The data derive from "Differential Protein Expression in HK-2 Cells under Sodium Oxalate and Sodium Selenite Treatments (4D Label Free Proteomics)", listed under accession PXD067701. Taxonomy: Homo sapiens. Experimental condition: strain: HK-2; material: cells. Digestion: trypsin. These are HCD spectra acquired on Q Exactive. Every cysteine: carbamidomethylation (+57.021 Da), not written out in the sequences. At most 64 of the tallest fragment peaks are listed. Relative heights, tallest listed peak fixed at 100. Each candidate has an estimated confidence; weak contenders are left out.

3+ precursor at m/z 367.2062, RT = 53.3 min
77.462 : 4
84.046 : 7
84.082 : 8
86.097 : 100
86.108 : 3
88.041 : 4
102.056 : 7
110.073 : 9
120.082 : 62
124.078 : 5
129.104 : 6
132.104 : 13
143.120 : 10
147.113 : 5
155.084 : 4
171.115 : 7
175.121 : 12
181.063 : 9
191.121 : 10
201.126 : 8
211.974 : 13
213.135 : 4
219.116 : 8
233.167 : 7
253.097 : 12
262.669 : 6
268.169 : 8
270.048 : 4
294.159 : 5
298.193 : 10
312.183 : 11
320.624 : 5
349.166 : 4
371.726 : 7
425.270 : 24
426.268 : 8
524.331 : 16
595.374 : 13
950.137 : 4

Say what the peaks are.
{"imm. L/I": 86.097, "imm. F": 120.082, "y3": 425.270, "y4": 524.331, "y5": 595.374, "y1": 175.121, "y2": 312.183, "int(AV-CO)": 143.120, "y5(2+)": 298.193, "int(FA-CO)": 191.121, "imm. H": 110.073, "int(FA)": 219.116, "y6(2+)": 371.726, "imm. E-H2O": 84.046, "int(AV)": 171.115, "a1": 102.056, "y4(2+)": 262.669, "y3(2+)": 213.135, "imm. D": 88.041}

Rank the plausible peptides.
  EDLFAVIHR | 99%

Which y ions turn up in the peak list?
y1, y2, y3, y4, y5 and y6.

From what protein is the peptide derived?
Actin remodeling regulator NHS (NHS, Q6T4R5), residues 1442 to 1450.

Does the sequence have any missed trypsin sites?
Missed cleavages: none.